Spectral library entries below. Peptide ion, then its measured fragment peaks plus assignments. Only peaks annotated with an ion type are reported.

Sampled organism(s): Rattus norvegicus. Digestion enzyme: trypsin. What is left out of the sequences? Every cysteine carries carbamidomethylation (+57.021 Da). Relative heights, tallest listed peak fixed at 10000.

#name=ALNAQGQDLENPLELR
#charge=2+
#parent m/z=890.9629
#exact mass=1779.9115
m/e, Relative intensity, Annotation
101.071, 6205, imm. Q
157.134, 10000, a2+
158.092, 4500, y1-NH3+
175.119, 8761, y1+
185.129, 7198, b2+
186.087, 4687, internal-NA
288.203, 7425, y2+
299.171, 8982, b3+
370.208, 2146, b4+
627.383, 8332, y5+
741.421, 4062, y6+
870.466, 4096, y7+
983.546, 4169, y8+
1098.575, 5819, y9+
1283.659, 9853, y11+
Assignment confidence: near certain

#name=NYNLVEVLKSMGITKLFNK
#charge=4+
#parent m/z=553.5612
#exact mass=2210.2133
m/e, Relative intensity, Annotation
102.055, 668, imm. E
120.081, 3518, imm. F
129.102, 10000, y1-H2O+
130.086, 928, y1-NH3+
136.076, 8135, imm. Y
147.113, 1265, y1+
244.129, 527, y2-NH3+
250.119, 3779, a2+
261.087, 734, b2-NH3+
261.156, 1104, y2+
278.114, 1174, b2+
310.175, 434, internal-VEV-H2O
327.202, 942, internal-NLV
328.186, 717, internal-VEV
408.225, 826, y3+
521.309, 1056, y4+
633.865, 606, y11++
649.402, 439, y5+
750.450, 872, y6+
804.463, 492, y14++
920.553, 737, y8+
1138.627, 1198, y10+
Assignment confidence: near certain

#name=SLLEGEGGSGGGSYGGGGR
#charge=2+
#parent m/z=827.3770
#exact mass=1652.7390
m/e, Relative intensity, Annotation
102.055, 891, imm. E
112.087, 470, imm. R-NH3
136.076, 1460, imm. Y
158.092, 613, y1-NH3+
159.076, 400, internal-EG-CO
169.061, 615, internal-EG-H2O
173.129, 9067, a2+
175.119, 1340, y1+
187.071, 1803, internal-EG
199.181, 584, internal-LL-CO
201.123, 10000, b2+
202.083, 515, internal-GGS
215.139, 1780, internal-LE-CO
227.176, 467, internal-LL
232.140, 407, y2+
243.134, 2915, internal-LE
244.093, 684, internal-GEG
278.113, 584, internal-YGG
289.162, 441, y3+
296.197, 622, b3-H2O+
298.103, 763, internal-EGE-H2O
300.155, 1354, internal-LEG
314.207, 2268, b3+
316.114, 339, internal-EGE
329.157, 334, y4-NH3+
346.184, 847, y4+
386.178, 433, y5-NH3+
403.205, 2310, y5+
425.240, 362, b4-H2O+
549.241, 424, y6-NH3+
566.268, 1418, y6+
653.302, 984, y7+
710.321, 1251, y8+
767.343, 1885, y9+
824.364, 4136, y10+
911.397, 2456, y11+
968.417, 2698, y12+
1007.424, 530, y13-H2O+
1008.422, 615, y13-NH3+
1025.439, 7876, y13+
1136.464, 322, y14-H2O+
1154.484, 1667, y14+
1193.493, 631, y15-H2O+
1194.479, 366, y15-NH3+
1211.504, 6450, y15+
1322.535, 791, y16-H2O+
1340.547, 2467, y16+
1453.618, 438, y17+
Assignment confidence: near certain

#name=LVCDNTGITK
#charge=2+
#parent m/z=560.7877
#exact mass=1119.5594
m/e, Relative intensity, Annotation
129.102, 2103, y1-H2O+
130.086, 1215, y1-NH3+
133.043, 3081, imm. C(cam)
147.113, 1782, y1+
185.165, 10000, a2+
197.129, 352, internal-IT-H2O
213.160, 1270, b2+
215.139, 285, internal-IT
216.098, 798, internal-NT
230.150, 598, y2-H2O+
248.161, 2671, y2+
260.106, 288, internal-VC
272.160, 314, internal-TGI
273.119, 534, internal-NTG
276.065, 1100, internal-CD
361.244, 391, y3+
388.147, 544, internal-DNTG
390.108, 756, internal-CDN
418.266, 1475, y4+
491.156, 397, internal-CDNT
519.314, 899, y5+
633.356, 1233, y6+
748.385, 1299, y7+
890.405, 308, y8-H2O+
891.389, 357, y8-NH3+
908.414, 2869, y8+
1007.481, 381, y9+
Assignment confidence: near certain

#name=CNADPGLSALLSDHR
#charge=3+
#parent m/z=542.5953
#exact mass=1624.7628
m/e, Relative intensity, Annotation
110.072, 1205, imm. H
112.087, 311, imm. R-NH3
127.087, 251, internal-PG-CO
131.082, 331, internal-SA-CO
133.043, 2064, a1+
155.081, 1810, internal-PG
158.092, 432, y1-NH3+
159.076, 403, internal-SA
175.119, 3035, y1+
183.113, 290, internal-LS-H2O
186.087, 264, internal-NA
201.123, 254, internal-LS
213.087, 271, internal-DP
258.054, 852, b2-NH3+
268.166, 663, internal-PGL
270.109, 475, internal-DPG
272.161, 279, internal-LSA
275.081, 1707, b2+
294.167, 649, y2-H2O+
295.153, 463, y2-NH3+
312.178, 10000, y2+
314.164, 298, y5++
329.092, 510, b3-NH3+
346.118, 903, b3+
355.197, 614, internal-PGLS
426.236, 387, internal-PGLSA
427.205, 319, y3+
443.134, 294, b4-H2O+
444.118, 674, b4-NH3+
461.145, 1609, b4+
514.237, 2012, y4+
583.323, 349, y11++
598.191, 333, b6-NH3+
615.220, 1553, b6+
627.321, 2487, y5+
728.303, 513, b7+
740.405, 1365, y6+
797.323, 363, b8-H2O+
811.440, 883, y7+
815.333, 232, b8+
886.372, 256, b9+
898.473, 1676, y8+
1068.581, 331, y10+
Assignment confidence: near certain

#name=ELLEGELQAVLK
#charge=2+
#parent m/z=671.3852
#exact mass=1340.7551
m/e, Relative intensity, Annotation
101.071, 1301, imm. Q
102.055, 1786, a1+
129.102, 2029, y1-H2O+
130.086, 1531, y1-NH3+
147.113, 2542, y1+
187.071, 790, internal-EG
200.103, 623, internal-QA
215.139, 10000, a2+
225.123, 1407, b2-H2O+
242.150, 1133, internal-LQ
243.134, 5493, b2+
260.197, 1674, y2+
298.104, 513, internal-EGE-H2O
299.171, 548, internal-QAV
300.155, 1135, internal-LEG
313.187, 647, internal-LQA
316.114, 536, internal-EGE
338.207, 826, b3-H2O+
359.264, 900, y3+
429.197, 503, internal-LEGE
430.302, 1428, y4+
558.361, 506, y5+
857.508, 2148, y8+
986.550, 1193, y9+
1099.631, 756, y10+
Assignment confidence: near certain